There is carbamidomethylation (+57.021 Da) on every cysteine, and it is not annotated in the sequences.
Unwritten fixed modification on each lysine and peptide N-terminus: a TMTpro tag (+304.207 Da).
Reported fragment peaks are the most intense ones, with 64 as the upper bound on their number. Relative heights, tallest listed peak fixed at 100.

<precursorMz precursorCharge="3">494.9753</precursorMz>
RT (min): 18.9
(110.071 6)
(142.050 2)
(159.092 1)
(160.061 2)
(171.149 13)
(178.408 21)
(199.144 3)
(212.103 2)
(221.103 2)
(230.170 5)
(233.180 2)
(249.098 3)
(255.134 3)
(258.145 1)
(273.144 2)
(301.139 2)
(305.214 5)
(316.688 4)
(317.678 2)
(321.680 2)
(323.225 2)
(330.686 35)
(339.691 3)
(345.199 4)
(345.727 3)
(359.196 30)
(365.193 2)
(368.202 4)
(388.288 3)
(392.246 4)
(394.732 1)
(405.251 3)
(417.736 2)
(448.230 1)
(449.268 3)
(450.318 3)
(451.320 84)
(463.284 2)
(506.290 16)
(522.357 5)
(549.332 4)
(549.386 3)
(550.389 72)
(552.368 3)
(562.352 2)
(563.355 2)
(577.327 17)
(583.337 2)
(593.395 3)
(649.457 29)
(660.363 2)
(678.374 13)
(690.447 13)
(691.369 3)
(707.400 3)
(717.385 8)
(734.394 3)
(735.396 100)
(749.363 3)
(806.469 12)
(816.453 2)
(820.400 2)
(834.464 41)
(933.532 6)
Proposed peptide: SGGATGVVVK
Probability correct: 99%
Next best: none
Modified residues: only the fixed ones
Calculated mass: 1481.9063 Da
Precursor error: -1.5 ppm
Bonds covered: 9 of 9
From protein: Regulator of MON1-CCZ1 complex (RMC1, Q96DM3)
Position in protein: 40-49
Precursor neutral mass: 1481.904 Da
Fragment assignments:
735.396,b6
451.320,y1
550.389,y2
834.464,b7
649.457,y3
577.327,b4
506.290,b3
678.374,b5
171.149,internal VV-CO
806.469,a7
717.385,b6-H2O
933.532,b8
305.214,intact tag
392.246,b1
549.332,a4
199.144,internal VV
449.268,b2
707.400,a6
660.363,b5-H2O
816.453,b7-H2O
258.145,internal TGV

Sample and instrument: The origin of the sample is Homo sapiens. Digestion of the proteins employed trypsin. Peptides were fragmented with HCD and the spectra were recorded on Orbitrap Fusion Lumos.